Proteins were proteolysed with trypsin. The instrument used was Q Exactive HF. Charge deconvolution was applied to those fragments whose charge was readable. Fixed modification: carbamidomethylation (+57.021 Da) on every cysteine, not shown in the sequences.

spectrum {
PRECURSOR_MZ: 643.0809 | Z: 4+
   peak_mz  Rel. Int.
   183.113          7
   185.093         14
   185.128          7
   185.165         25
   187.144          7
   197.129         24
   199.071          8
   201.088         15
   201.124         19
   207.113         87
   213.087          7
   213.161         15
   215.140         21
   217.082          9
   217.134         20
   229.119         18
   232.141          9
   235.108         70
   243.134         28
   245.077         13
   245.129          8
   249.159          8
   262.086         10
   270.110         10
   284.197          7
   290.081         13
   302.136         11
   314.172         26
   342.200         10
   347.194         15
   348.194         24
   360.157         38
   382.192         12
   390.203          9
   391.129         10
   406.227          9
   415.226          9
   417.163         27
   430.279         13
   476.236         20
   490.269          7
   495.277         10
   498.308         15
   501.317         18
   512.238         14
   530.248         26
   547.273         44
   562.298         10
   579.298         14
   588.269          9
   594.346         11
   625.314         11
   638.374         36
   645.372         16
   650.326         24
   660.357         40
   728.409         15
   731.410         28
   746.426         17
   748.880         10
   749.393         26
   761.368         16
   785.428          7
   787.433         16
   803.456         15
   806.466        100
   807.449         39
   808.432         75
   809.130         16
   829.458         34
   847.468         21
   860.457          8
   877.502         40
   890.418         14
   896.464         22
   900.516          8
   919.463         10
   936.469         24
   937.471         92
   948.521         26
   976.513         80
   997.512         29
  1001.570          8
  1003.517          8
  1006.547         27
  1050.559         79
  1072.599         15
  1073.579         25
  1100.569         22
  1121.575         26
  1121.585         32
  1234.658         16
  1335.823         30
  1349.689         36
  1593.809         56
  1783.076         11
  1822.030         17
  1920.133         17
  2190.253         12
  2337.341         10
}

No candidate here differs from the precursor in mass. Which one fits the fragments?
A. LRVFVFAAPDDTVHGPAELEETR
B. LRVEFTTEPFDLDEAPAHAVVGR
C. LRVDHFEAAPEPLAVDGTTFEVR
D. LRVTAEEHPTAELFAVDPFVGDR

Option B. b and y ion matches: 0 for A, 17 for B, 0 for C and 0 for D.

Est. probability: 0.99
Labelled peaks:
- y2, 232.141
- y4, 430.279
- y5, 501.317
- y6, 638.374
- y8, 806.466
- y9, 877.502
- y10, 1006.547
- y11, 1121.575
- y12, 1234.658
- y13, 1349.689
- y14^2+, 748.880
- y15, 1593.809
- b4, 498.308
- b5, 645.372
- b6, 746.426
- b7, 847.468
- b8, 976.513
- b6-H2O, 728.409
- b7-H2O, 829.458
- a8, 948.521
- internal PFD, 360.157
- internal PFDLD, 588.269